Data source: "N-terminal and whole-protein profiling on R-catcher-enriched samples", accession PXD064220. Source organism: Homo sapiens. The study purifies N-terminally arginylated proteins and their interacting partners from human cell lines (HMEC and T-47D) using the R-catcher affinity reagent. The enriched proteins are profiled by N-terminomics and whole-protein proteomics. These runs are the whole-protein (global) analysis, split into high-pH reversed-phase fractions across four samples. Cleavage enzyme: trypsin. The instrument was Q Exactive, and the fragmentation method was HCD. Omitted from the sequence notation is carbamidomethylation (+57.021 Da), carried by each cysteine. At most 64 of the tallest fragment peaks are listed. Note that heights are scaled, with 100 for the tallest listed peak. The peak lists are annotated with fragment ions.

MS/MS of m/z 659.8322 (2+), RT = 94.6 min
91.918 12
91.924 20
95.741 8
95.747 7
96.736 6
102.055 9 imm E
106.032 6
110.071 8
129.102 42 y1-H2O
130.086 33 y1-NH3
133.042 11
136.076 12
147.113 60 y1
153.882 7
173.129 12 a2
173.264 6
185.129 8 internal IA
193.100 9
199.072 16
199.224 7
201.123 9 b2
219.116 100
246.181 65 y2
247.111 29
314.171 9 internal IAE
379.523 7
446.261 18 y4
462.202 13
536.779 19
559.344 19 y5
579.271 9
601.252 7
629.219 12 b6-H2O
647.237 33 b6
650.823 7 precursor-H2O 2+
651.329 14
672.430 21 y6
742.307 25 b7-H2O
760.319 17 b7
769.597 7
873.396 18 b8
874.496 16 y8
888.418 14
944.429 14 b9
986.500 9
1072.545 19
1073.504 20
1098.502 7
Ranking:
- SLD[Dehydrated]M[Oxidation]DSIIAEVK (favoured, 80%)
- SLDM[Oxidation]D[Dehydrated]SIIAEVK (outside chance, 5%)
Positional isomers that this scan does not fully resolve.
From protein: Keratin, type II cytoskeletal 8 (KRT8, P05787); Protein positions: 253-264; Species: Homo sapiens